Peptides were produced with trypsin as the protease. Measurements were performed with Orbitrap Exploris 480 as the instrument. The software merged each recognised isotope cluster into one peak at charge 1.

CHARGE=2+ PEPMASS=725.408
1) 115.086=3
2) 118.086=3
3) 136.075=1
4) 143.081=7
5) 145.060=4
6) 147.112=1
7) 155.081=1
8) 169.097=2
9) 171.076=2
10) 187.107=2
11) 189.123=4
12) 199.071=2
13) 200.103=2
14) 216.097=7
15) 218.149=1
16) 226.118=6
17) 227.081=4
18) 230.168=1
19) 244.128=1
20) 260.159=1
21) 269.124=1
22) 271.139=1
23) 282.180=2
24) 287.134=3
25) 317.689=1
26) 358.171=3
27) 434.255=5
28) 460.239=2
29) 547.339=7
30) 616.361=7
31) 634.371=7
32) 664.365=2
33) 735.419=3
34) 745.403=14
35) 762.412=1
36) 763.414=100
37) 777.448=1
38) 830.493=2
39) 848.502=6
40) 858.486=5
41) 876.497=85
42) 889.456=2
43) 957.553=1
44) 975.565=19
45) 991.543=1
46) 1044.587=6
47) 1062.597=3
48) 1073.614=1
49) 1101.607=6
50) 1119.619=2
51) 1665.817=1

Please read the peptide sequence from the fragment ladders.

The precursor at m/z 725.408, charge 2+, has a neutral mass of 1448.801 Da.

y ladder (C-terminus first), start = water + proton (19.018):
y1 118.086: +99.068 = V
y2 189.123: +71.037 = A
y3 260.159: +71.036 = A
The gap from the last y ion to the whole peptide (MH+) is 1189.65, which corresponds to a stretch of undetermined residues

Reading from the N-terminal end, the b series starts at a proton (1.007):
b1 434.255: +433.248 = E with the terminal +304.21
b2 547.339: +113.084 = L/I
b3 634.371: +87.032 = S
b4 763.414: +129.043 = E
b5 876.497: +113.083 = L/I
b6 975.565: +99.068 = V
b7 1062.597: +87.032 = S
b8 1119.619: +57.022 = G

From b 1119.619, y 260.159 and the neutral mass: 71.04 = A

Result: (+304.21)-ELSEIVSGAAAV, 1448.805 Da (calculated). The mass differences alone cannot distinguish L from I.

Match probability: 0.99
Identified fragments: y1 +V 118.09 | y2 +A 189.12 | y3 +A 260.16 | b1 +(+304.21)-E 434.26 | b2 +L 547.34 | b3 +S 634.37 | b4 +E 763.41 | b5 +I 876.50 | b6 +V 975.57 | b7 +S 1062.60 | b8 +G 1119.62 | b3-H2O 616.36 | b4-H2O 745.40 | b5-H2O 858.49 | b6-H2O 957.55 | b7-H2O 1044.59 | b8-H2O 1101.61 | a4 735.42 | a5 848.50 | internal-AA-CO 115.09 | internal-AA 143.08 | internal-SG 145.06 | internal-VS-H2O 169.10 | internal-VS 187.11 | internal-GAA 200.10 | internal-SGA 216.10 | internal-VSG-H2O 226.12 | internal-VSG 244.13 | internal-GAAA 271.14 | internal-SGAA 287.13